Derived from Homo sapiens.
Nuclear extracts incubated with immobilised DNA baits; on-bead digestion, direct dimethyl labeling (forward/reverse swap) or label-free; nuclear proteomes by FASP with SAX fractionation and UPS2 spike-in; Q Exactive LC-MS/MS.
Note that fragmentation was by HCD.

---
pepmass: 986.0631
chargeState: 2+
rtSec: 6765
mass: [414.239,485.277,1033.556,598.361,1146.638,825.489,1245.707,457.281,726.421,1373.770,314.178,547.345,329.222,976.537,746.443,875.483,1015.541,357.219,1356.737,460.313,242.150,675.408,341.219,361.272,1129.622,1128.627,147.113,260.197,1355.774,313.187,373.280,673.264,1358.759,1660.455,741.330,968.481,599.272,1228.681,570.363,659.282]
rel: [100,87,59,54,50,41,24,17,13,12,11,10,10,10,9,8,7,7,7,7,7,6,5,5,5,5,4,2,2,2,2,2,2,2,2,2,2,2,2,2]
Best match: RTVGALQVLGTEAQSSLLK (secure, 99%)
Chemical formula: C85H151N25O28
Calculated mass: 1970.1160 Da
Error: -2.2 ppm
Cleavages seen: 16 of 18
Taxon: Homo sapiens
Observed mass: 1970.112 Da
Order not fixed by the main ion series: R1-V3
Annotation: 147.113: y1, 260.197: y2, 373.280: y3, 460.313: y4, 547.345: y5, 675.408: y6, 746.443: y7, 875.483: y8, 976.537: y9, 1033.556: y10, 1146.638: y11, 1245.707: y12, 1373.770: y13, 357.219: b3, 414.239: b4, 485.277: b5, 598.361: b6, 726.421: b7, 825.489: b8, 1015.541: y10-H2O, 1128.627: y11-H2O, 1129.622: y11-NH3, 1228.681: y12-NH3, 1355.774: y13-H2O, 1356.737: y13-NH3, 242.150: int(LQ), 313.187: int(ALQ), 341.219: int(LQV)